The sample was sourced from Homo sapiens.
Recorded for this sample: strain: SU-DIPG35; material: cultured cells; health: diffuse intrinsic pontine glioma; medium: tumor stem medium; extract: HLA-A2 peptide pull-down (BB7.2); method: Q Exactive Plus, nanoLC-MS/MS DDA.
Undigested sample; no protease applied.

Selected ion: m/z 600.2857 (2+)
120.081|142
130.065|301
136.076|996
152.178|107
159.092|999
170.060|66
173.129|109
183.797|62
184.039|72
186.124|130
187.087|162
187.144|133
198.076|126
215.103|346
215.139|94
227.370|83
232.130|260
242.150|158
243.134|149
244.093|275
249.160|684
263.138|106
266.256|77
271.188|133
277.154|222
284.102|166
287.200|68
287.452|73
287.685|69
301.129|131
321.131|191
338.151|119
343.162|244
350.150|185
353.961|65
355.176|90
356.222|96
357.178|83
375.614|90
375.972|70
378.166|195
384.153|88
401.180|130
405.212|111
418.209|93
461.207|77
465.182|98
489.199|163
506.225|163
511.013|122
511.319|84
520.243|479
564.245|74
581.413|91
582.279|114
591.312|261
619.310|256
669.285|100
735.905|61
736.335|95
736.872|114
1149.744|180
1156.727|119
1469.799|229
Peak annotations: 136.076 [imm. Y] | 159.092 [imm. W] | 215.103 [y2-NH3] | 232.130 [y2] | 242.150 [internal-IQ] | 244.093 [internal-QD] | 249.160 [a2] | 263.138 [internal-VY] | 277.154 [b2] | 301.129 [internal-WN] | 343.162 [internal-QDV] | 350.150 [internal-YW] | 357.178 [internal-IQD] | 378.166 [internal-DVY] | 401.180 [y3-NH3] | 405.212 [b3] | 418.209 [y3] | 506.225 [internal-QDVY] | 520.243 [b4] | 564.245 [y4-NH3] | 591.312 [a5] | 619.310 [b5]
Candidate peptides:
1) YIQDVYWNV (confidence 99%)
Molecular formula: C58H78N12O16; Theoretical neutral mass: 1198.5659 Da; Precursor error: -7.5 ppm; Backbone bonds with an ion: 6 of 8; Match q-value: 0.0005; Source protein: GPI alpha-1,6-mannosyltransferase 2 (PIGV, Q9NUD9); Protein's organism: Homo sapiens; Measured neutral mass: 1198.557 Da